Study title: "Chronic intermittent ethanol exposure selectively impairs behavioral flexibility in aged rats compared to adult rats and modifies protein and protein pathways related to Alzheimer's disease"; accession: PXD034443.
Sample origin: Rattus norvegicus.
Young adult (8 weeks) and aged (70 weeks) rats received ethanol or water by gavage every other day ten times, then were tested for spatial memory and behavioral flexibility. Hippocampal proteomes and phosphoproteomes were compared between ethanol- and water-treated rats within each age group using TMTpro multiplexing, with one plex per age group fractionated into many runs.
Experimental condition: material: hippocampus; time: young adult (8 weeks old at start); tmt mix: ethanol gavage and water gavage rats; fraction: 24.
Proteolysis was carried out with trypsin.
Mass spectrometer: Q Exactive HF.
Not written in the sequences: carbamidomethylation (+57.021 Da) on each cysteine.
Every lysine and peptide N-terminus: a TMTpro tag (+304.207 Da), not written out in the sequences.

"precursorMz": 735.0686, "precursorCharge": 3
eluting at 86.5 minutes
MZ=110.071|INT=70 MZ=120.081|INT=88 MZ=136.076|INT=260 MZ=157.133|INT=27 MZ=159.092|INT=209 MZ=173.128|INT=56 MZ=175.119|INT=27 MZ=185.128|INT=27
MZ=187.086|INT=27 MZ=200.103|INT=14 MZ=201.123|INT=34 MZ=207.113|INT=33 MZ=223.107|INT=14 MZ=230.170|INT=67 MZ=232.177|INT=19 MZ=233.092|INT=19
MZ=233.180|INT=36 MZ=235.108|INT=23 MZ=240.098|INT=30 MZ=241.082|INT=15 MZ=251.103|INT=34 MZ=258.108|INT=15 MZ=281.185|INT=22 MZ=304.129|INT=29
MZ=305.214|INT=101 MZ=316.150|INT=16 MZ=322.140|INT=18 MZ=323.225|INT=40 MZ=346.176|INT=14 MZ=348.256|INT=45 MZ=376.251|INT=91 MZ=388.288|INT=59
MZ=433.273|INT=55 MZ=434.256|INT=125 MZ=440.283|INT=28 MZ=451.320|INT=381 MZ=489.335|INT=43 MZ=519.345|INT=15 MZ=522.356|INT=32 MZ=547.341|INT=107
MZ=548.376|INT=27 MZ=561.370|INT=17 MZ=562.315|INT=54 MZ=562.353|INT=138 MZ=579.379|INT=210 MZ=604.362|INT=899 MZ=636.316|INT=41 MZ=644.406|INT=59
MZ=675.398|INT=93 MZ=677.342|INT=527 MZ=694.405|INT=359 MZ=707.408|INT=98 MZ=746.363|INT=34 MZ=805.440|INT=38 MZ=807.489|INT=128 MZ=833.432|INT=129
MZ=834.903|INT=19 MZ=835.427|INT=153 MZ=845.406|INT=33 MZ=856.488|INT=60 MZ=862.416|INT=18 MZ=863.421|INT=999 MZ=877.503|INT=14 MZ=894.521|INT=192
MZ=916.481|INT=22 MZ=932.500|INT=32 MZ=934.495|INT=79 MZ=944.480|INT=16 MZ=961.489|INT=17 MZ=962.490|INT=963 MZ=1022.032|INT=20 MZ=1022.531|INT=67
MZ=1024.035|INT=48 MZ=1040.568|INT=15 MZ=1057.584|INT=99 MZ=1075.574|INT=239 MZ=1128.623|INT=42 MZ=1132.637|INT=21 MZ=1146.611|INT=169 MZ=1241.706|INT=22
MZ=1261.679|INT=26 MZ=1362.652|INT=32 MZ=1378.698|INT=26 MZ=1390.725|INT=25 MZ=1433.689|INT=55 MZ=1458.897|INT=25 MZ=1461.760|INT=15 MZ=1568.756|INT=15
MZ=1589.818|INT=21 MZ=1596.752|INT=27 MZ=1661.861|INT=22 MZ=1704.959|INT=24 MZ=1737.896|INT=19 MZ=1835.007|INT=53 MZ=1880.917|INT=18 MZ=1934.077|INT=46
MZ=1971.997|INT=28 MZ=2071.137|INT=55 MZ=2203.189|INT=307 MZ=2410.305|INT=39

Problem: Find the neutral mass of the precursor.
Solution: It comes to 2202.184 Da, via (m/z − 1.00728) × 3.

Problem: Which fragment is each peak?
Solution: 451.320 (y1 +K), 579.379 (y2 +Q), 694.405 (y3 +D), 807.489 (y4 +L), 894.521 (y5 +S), 1057.584 (y6 +Y), 1128.623 (y7 +A), 1241.706 (y8 +L), 433.273 (b1 +Q), 562.315 (b2 +E), 677.342 (b3 +D), 863.421 (b4 +W), 962.490 (b5 +V), 1075.574 (b6 +L), 1146.611 (b7 +A), 561.370 (y2-H2O), 562.353 (y2-NH3), 877.503 (y5-NH3), 845.406 (b4-H2O), 944.480 (b5-H2O), 1378.698 (b9-H2O), 835.427 (a4), 934.495 (a5), 2203.189 (p), 157.133 (int. LA-CO), 173.128 (int. SL-CO), 185.128 (int. LA), 201.123 (int. SL), 207.113 (int. AY-CO), 223.107 (int. YS-CO), 233.092 (int. YS-H2O), 235.108 (int. AY), 251.103 (int. YS), 304.129 (int. AYS-H2O), 316.150 (int. SLD), 322.140 (int. AYS), 136.076 (immonium Y), 159.092 (immonium W), 305.214 (intact tag)

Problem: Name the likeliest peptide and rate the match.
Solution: QEDWVLAYSLDQK (0.99)